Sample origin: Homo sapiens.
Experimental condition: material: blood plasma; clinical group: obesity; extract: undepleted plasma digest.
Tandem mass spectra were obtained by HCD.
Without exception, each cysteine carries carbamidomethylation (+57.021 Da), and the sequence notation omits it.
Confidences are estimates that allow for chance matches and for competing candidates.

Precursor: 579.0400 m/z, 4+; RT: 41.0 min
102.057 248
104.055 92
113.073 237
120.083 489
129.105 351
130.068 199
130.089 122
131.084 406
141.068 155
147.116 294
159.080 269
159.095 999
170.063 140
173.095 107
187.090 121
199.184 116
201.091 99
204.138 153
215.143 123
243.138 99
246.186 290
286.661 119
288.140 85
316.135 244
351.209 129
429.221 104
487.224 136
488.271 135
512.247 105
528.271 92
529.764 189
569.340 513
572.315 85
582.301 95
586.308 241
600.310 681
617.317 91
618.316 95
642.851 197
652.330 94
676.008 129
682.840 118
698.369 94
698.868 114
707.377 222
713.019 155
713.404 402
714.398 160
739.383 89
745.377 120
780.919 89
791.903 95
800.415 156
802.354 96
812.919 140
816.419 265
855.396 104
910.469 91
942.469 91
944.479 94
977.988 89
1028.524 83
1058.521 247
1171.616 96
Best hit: GGKEDLIWELLNQAQEHFGK picked at isotope +1
Conf.: probable, 90%
Elemental formula: C104H158N28O32
Matched intensity: 56%
Protein match: Serotransferrin (TF, P02787)
Taxon: Homo sapiens
Neutral mass: 2312.131 Da (M+1 peak)
Order not shown by the fragments: G1-D5
Ions assigned: [(147.116, "y1"), (204.138, "y2"), (351.209, "y3"), (488.271, "y4"), (617.317, "y5"), (745.377, "y6"), (816.419, "y7"), (944.479, "y8"), (1058.521, "y9"), (529.764, "y9^2"), (1171.616, "y10"), (586.308, "y10^2"), (642.851, "y11^2"), (707.377, "y12^2"), (800.415, "y13^2"), (487.224, "b5"), (600.310, "b6"), (1028.524, "b9"), (129.105, "y1-H2O"), (130.089, "y1-NH3"), (698.369, "y12-H2O^2"), (791.903, "y13-NH3^2"), (113.073, "b3-H2O^2"), (582.301, "b6-H2O"), (572.315, "a6"), (429.221, "internal IWE"), (102.057, "E immonium"), (120.083, "F immonium"), (159.095, "W immonium"), (618.316, "y5 iso1"), (698.868, "y12-H2O^2 iso1")]